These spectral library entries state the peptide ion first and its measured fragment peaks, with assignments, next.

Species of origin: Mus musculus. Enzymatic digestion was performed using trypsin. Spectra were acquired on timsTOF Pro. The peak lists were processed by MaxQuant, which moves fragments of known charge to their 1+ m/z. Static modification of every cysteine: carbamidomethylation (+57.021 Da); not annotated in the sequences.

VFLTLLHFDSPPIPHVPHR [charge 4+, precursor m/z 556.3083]
219.15|8 a2
240.13|5
257.14|5
288.20|3
298.17|5
304.16|3
312.17|1
313.17|8
323.68|7
324.17|3
334.19|13 int. PHV
335.14|5
374.69|9
378.27|5
392.20|12
398.18|5
409.23|8 y3
410.23|8
413.32|6
414.24|6
442.23|5
466.28|5
475.75|7
477.28|6 b8-H2O^2
499.26|5
505.26|7
506.74|13
508.29|17 y4
514.75|8
527.31|5
530.26|6
559.80|5
578.34|4
585.33|4
587.31|7 b10^2
601.28|4
611.67|5
612.34|5
645.35|15 y5
659.70|5
678.36|4
691.32|4
694.35|4
700.87|4
714.36|7
725.43|10
727.37|7
742.41|100 y6
760.40|6
768.40|12 y13^2
768.89|7
794.38|5
794.44|5
796.40|5
813.40|4
814.40|8
824.93|5 y14^2
828.36|4
850.45|4
855.49|12 y7
870.44|4
882.01|4
882.97|4
893.54|3
908.48|11
911.47|9
929.50|10
930.49|3
935.52|3 y8-NH3
952.55|11 y8
987.55|4
990.50|4
996.54|4
1006.54|5
1008.53|2
1029.54|3
1050.60|5
1051.50|3
1056.53|4
1056.55|8
1058.56|3
1074.54|5
1075.58|3
1121.60|2
1122.63|4
1137.62|3
1155.58|4
1173.65|1 b10
1206.69|5
1234.69|1
1482.99|4
Conf.: high, 99%